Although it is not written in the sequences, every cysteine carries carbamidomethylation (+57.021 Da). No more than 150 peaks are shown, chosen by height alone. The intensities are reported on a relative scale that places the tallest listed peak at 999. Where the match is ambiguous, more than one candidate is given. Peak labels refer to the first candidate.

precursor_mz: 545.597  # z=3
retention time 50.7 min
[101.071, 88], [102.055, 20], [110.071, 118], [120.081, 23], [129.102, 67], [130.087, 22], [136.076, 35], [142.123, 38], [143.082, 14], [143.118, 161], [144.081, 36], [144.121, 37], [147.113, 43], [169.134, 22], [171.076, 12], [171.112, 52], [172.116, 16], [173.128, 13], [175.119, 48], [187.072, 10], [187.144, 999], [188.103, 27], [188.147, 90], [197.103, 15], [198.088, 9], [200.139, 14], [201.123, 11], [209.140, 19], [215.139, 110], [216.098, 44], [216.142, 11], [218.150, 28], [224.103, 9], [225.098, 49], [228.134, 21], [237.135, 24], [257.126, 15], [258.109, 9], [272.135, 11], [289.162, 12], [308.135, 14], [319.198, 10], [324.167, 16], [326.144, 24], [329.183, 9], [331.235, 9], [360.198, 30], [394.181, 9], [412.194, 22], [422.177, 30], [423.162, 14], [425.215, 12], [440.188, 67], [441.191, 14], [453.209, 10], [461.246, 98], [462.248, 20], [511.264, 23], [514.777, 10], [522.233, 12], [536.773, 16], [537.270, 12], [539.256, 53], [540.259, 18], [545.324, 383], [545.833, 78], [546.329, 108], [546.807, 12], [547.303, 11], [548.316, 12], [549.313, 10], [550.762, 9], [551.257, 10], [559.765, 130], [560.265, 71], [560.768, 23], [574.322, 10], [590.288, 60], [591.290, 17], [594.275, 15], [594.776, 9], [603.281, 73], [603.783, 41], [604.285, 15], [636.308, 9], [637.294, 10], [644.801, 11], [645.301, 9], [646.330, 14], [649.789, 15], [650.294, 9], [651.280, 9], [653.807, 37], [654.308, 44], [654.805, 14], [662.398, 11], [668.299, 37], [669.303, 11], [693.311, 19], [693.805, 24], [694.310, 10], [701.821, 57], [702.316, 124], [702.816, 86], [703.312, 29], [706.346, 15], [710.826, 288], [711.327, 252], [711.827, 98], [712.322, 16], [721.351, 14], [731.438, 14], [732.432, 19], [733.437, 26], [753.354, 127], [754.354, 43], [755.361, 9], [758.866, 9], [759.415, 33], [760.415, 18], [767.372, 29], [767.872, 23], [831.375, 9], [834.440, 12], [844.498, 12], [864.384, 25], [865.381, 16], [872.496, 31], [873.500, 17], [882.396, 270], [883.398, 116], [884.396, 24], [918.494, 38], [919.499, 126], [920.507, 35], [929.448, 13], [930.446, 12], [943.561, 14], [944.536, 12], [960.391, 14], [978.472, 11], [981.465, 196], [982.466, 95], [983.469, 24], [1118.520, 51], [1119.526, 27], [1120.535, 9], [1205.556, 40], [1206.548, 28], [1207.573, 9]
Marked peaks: 175.12 -> y1 | 289.16 -> y2 | 360.20 -> y3 | 461.25 -> y4 | 590.29 -> y5 | 753.35 -> y6 | 882.40 -> y7 | 981.47 -> y8 | 1118.52 -> y9 | 559.77 -> y9 2+ | 1205.56 -> y10 | 603.28 -> y10 2+ | 653.81 -> y11 2+ | 710.83 -> y12 2+ | 767.37 -> y13 2+ | 215.14 -> b2 | 329.18 -> b3 | 272.14 -> y2-NH3 | 864.38 -> y7-H2O | 550.76 -> y9-H2O 2+ | 551.26 -> y9-NH3 2+ | 594.28 -> y10-H2O 2+ | 644.80 -> y11-H2O 2+ | 701.82 -> y12-H2O 2+ | 702.32 -> y12-NH3 2+ | 636.31 -> b6-H2O | 637.29 -> b6-NH3 | 187.14 -> a2 | 188.10 -> int(NT-CO) | 197.10 -> int(SH-CO) | 198.09 -> int(NT-H2O) | 200.14 -> int(IN-CO) | 209.14 -> int(HV-CO) | 216.10 -> int(NT) | 225.10 -> int(SH) | 228.13 -> int(IN) | 237.14 -> int(HV) | 308.14 -> int(TSH-H2O) | 324.17 -> int(SHV) | 326.14 -> int(TSH) | 425.22 -> int(TSHV) | 440.19 -> int(NTSH) | 453.21 -> int(SHVE) | 102.06 -> Imm-E | 110.07 -> Imm-H | 136.08 -> Imm-Y | 188.15 -> a2 isotope | 216.14 -> b2 isotope | 441.19 -> int(NTSH) isotope | 462.25 -> y4 isotope | 560.27 -> y9 2+ isotope | 560.77 -> y9 2+ 2nd isotope | 591.29 -> y5 isotope | 594.78 -> y10-H2O 2+ isotope | 603.78 -> y10 2+ isotope | 604.29 -> y10 2+ 2nd isotope | 645.30 -> y11-H2O 2+ isotope | 654.31 -> y11 2+ isotope | 654.81 -> y11 2+ 2nd isotope | 702.82 -> y12-NH3 2+ isotope | 703.31 -> y12-NH3 2+ 2nd isotope | 711.33 -> y12 2+ isotope | 711.83 -> y12 2+ 2nd isotope | 754.35 -> y6 isotope | 755.36 -> y6 2nd isotope | 767.87 -> y13 2+ isotope | 865.38 -> y7-H2O isotope | 883.40 -> y7 isotope | 884.40 -> y7 2nd isotope | 982.47 -> y8 isotope | 983.47 -> y8 2nd isotope | 1119.53 -> y9 isotope | 1120.54 -> y9 2nd isotope
First choice: TINTSHVEYETANR (confidence 0.99)
Molecular formula: C68H107N21O26
Bond coverage: 13 of 13
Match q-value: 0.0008
Neutral mass: 1633.769 Da
Specificity: one end was not made by the enzyme

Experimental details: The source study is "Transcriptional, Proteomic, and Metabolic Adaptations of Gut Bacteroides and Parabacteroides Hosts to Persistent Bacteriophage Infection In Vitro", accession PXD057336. The protease here was trypsin. Instrument and fragmentation method: Orbitrap Exploris 480, HCD.